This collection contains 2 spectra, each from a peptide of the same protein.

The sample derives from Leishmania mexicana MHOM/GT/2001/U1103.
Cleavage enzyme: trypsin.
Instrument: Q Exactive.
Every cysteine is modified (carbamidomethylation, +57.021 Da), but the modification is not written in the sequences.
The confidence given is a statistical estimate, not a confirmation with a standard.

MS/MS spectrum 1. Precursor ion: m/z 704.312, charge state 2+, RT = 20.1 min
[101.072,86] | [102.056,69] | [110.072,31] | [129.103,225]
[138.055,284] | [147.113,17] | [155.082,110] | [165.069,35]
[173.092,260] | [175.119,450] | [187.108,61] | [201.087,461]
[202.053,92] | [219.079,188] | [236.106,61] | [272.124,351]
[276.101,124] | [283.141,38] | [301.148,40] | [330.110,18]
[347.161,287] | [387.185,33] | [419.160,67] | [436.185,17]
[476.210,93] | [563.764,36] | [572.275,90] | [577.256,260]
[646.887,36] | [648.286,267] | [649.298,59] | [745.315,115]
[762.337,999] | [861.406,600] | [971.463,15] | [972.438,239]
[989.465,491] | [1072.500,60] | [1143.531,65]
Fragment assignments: 175.119 -> y1; 476.210 -> y4; 577.256 -> y5; 762.337 -> y7; 861.406 -> y8; 989.465 -> y9; 201.087 -> b2; 272.124 -> b3; 419.160 -> b4; 745.315 -> y7-NH3; 972.438 -> y9-NH3; 1072.500 -> y10-CH4SO; 1143.531 -> y11-CH4SO; 173.092 -> a2; 219.079 -> AM[+15.9949] internal; 276.101 -> M[+15.9949]Q internal; 101.072 -> imm. Q; 102.056 -> imm. E
Match: AEAM[+15.9949]QVNATEGDR - very strong

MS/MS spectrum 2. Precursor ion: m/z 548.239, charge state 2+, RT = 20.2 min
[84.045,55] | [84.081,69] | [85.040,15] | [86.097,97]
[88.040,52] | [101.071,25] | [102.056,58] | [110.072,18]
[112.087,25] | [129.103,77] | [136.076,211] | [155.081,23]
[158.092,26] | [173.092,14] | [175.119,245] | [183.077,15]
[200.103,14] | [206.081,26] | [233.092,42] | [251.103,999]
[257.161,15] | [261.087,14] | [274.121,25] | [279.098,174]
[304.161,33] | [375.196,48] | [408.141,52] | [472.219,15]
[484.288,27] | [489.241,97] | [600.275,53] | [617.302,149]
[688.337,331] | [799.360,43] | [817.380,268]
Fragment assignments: 175.119 -> y1; 304.161 -> y2; 375.196 -> y3; 489.241 -> y4; 617.302 -> y5; 688.337 -> y6; 817.380 -> y7; 279.098 -> b2; 408.141 -> b3; 158.092 -> y1-NH3; 472.219 -> y4-NH3; 600.275 -> y5-NH3; 261.087 -> b2-H2O; 88.040 -> a1; 251.103 -> a2; 200.103 -> AQ internal; 84.045 -> imm. E-H2O; 101.071 -> imm. Q; 102.056 -> imm. E; 112.087 -> imm. R-NH3; 136.076 -> imm. Y
Match: DYEAQNAER - very strong

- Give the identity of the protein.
  Uncharacterized protein (LMXM_17_0010, E9ARC2).

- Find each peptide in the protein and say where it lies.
  AEAMQVNATEGDR (112-124), DYEAQNAER (693-701).

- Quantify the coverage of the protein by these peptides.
  22 out of 774 residues (3%).